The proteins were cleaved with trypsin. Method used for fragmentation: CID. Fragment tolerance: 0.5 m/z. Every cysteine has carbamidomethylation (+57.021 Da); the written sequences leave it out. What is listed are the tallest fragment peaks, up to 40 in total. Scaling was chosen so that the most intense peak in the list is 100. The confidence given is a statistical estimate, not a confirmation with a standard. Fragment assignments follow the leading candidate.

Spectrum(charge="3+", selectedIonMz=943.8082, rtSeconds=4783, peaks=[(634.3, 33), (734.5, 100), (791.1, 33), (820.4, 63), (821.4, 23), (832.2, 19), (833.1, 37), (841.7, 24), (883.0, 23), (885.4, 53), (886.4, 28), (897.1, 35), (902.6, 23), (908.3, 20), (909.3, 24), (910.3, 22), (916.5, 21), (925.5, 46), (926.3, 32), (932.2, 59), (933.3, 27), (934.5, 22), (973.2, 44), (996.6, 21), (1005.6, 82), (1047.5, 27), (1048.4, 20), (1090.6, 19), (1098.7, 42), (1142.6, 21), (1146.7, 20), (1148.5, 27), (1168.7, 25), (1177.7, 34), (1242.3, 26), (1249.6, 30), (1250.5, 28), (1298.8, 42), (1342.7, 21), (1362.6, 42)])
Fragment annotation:
ion	m/z
y6	634.3
y7 +W	820.4
y9 +NL	1047.5
y10 +T	1148.5
y11 +T	1249.6
y12 +I	1362.6
y17^2+	973.2
b7	885.4
b12^2+	734.5
b13^2+ +I	791.1
b14^2+ +T	841.7
b17^2+ +TNL	1005.6
b18^2+ +W	1098.7
b20^2+ +SA	1177.7
b21^2+ +E	1242.3
b22^2+ +L	1298.8
b15-18^2+	883.0
b17-18^2+	996.6
b20-18^2+	1168.7
y7 13C	821.4
b7 13C	886.4
y9 13C	1048.4
y11 13C	1250.5
Best candidate: EVYAHWVPEENIITTNLWSAELSK
Estimated probability: 0.90
Calculated monoisotopic mass: 2828.4021 Da
Mass error: +0.2 ppm
Intensity explained: 65%
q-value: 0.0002
Stretches of unproven order: E1-V7, P8-I12, N16-L17, S19-A20, S23-K24